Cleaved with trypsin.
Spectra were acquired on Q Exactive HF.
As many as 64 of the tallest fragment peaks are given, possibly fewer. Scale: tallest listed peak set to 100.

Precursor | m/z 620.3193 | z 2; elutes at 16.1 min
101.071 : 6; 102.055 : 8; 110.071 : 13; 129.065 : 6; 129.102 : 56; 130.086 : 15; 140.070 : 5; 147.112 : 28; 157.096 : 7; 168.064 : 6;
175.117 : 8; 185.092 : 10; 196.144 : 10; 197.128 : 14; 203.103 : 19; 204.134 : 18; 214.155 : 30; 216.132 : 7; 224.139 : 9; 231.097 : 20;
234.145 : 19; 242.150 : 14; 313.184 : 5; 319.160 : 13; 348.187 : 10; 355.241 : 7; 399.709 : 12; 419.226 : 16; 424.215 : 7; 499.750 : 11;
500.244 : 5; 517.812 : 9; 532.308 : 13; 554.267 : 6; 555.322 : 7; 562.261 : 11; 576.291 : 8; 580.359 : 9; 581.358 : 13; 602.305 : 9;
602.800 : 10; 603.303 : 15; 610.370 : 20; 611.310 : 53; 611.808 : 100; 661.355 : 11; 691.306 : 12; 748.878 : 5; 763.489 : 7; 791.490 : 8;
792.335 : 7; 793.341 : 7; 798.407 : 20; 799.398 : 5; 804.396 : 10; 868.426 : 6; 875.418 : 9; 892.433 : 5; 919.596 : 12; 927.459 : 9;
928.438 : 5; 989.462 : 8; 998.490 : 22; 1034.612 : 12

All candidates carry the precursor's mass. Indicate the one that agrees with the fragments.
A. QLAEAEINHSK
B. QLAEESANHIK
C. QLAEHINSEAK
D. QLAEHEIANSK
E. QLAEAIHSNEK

D fits best. Per candidate, the matched b and y ions number 9 for A, 8 for B, 9 for C, 13 for D and 8 for E.

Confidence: 99%
Fragment ions:
- 611.81: precursor-NH3 2+
- 129.10: y1-H2O
- 611.31: precursor-H2O 2+
- 214.16: a2
- 147.11: y1
- 998.49: y9
- 798.41: y7
- 234.15: y2
- 419.23: y4
- 130.09: y1-NH3
- 242.15: b2
- 110.07: imm. H
- 532.31: y5
- 691.31: b6-NH3
- 399.71: y7 2+
- 499.75: y9 2+
- 661.36: y6
- 562.26: b5-NH3
- 348.19: y3
- 804.40: b7-NH3
- 927.46: y8
- 224.14: b2-H2O
- 875.42: b8-NH3
- 102.06: imm. E
- 989.46: b9-NH3
- 216.13: y2-H2O
- 424.22: b4-H2O
- 101.07: a1
- 313.18: b3